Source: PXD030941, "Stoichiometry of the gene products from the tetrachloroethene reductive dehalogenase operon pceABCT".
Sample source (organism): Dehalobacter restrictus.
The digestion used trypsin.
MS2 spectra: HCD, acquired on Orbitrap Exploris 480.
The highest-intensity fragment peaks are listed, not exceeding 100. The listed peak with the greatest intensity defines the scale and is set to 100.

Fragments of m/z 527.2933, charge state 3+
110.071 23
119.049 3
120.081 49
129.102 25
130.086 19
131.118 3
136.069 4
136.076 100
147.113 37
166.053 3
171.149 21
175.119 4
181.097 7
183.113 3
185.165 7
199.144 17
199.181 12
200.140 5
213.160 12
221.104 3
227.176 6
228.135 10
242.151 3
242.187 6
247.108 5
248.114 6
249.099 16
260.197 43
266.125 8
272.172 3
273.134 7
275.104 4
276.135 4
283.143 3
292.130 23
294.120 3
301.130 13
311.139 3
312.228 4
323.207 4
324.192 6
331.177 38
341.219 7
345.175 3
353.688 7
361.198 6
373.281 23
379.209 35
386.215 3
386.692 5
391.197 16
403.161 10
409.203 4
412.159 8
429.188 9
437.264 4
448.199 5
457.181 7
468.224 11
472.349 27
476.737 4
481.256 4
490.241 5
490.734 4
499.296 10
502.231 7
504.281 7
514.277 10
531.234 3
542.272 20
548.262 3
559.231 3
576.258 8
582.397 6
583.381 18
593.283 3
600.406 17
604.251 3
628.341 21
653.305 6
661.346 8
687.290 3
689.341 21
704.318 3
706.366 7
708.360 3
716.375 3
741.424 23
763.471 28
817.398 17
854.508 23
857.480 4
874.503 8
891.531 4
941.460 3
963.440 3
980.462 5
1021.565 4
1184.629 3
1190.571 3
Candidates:
#1 LQHYFQYQVILK | toss-up
#2 LQHYFQYQVIIK | toss-up
I/L variants: identical fragment masses.
Neutral mass: 1578.858 Da
Fragment assignments under the best match: 136.076 is imm Y, 120.081 is imm F, 260.197 is y_2, 147.113 is y_1, 379.209 is b_3, 763.471 is y_6, 472.349 is y_4, 129.102 is y_1-H2O, 373.281 is y_3, 292.130 is int QY, 110.071 is imm H, 689.341 is b_5, 542.272 is b_4, 130.086 is y_1-NH3, 583.381 is y_5-NH3, 817.398 is b_6, 600.406 is y_5, 391.197 is int YQV, 301.130 is int HY, 199.181 is int IL-CO, 213.160 is int VI, 514.277 is a_4, 228.135 is int QV, 429.188 is int QHY, 874.503 is y_7-NH3, 661.346 is y_10-NH3^2, 576.258 is int QHYF, 266.125 is int QH, 341.219 is int QVI, 273.134 is int HY-CO, 504.281 is int YQVI, 185.165 is int VI-CO, 242.187 is y_2-H2O, 227.176 is int IL, 361.198 is b_3-H2O, 980.462 is b_7, 448.199 is int HYF, 200.140 is int QV-CO, 490.734 is b_7^2, 891.531 is y_7, 409.203 is b_6^2, 1021.565 is y_8-NH3, 276.135 is int FQ, 311.139 is int YF, 1184.629 is y_9-NH3, 283.143 is int YF-CO, 963.440 is b_7-NH3, 242.151 is b_2, 345.175 is b_5^2, 1190.571 is b_9-NH3